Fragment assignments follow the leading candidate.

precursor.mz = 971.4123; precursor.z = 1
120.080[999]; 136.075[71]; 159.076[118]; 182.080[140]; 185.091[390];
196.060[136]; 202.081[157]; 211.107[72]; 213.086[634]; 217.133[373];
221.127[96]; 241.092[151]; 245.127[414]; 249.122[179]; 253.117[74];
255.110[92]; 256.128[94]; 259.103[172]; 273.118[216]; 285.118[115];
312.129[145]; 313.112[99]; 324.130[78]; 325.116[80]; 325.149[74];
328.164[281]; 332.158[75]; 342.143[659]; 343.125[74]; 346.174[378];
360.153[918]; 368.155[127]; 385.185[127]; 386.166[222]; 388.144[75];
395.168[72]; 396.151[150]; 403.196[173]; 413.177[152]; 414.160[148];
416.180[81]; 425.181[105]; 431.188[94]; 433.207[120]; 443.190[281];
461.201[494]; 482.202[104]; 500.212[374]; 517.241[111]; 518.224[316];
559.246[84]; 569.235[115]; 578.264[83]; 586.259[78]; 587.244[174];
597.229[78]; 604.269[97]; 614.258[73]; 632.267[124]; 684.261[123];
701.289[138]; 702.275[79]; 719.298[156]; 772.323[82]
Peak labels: imm. F = 120.08, imm. Y = 136.08, int. TG = 159.08, y1+ = 182.08, a2+ = 185.09, int. NS = 202.08, b2+ = 213.09, int. PF-CO = 217.13, int. FT-CO = 221.13, int. GNS-H2O = 241.09, int. PF = 245.13, int. FT = 249.12, y2+ = 253.12, int. TGN-H2O = 255.11, int. GNS = 259.10, int. TGN = 273.12, int. PFT-H2O = 328.16, a3+ = 332.16, int. PFT = 346.17, b3+ = 360.15, int. PFTG = 403.20, a4+ = 433.21, b4-H2O+ = 443.19, b4+ = 461.20, b5-H2O+ = 500.21, int. PFTGN = 517.24, b5+ = 518.22, a6+ = 604.27, b6-H2O+ = 614.26, b6+ = 632.27, b7-H2O+ = 701.29, b7-NH3+ = 702.28, b7+ = 719.30, b8-H2O+ = 772.32
Possible identities:
* DPFTGNSAY (prob. 0.99)
Modifications: none | Precursor mass error: +1.9 ppm | Explained intensity: 69% | Bonds covered: 7 of 8 | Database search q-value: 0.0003 | From protein: Phospholipase A-2-activating protein (PLAA, Q9Y263) | Protein positions: 515-523

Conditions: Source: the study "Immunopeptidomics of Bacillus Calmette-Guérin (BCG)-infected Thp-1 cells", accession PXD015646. The sample: organism: Homo sapiens infected with Mycobacterium bovis BCG; strain: THP-1; material: macrophage-like cells (PMA-differentiated); treatment: infection with BCG-GFP; extract: HLA class I-bound peptides (W6/32 immunoprecipitation); fraction: pooled odd HPLC fractions. Protease treatment was omitted before the peptides were measured. The measurements were made on Orbitrap Fusion Lumos.